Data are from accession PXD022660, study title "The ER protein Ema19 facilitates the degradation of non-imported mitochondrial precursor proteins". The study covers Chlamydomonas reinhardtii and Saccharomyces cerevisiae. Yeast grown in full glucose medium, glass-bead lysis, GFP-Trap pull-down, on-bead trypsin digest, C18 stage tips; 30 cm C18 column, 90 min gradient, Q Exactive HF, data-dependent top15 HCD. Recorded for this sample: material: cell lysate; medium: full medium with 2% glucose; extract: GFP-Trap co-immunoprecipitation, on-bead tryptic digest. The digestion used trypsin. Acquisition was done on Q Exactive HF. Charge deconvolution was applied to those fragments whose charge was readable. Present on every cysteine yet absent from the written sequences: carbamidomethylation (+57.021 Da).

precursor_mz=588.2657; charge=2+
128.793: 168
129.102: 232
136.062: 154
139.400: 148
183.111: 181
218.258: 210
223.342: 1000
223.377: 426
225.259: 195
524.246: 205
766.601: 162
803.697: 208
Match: KYKCSDCSK (low, 60%); or something else (low, 40%)
Neutral mass: 1174.517 Da
Peak identities: y1-18 at 129.102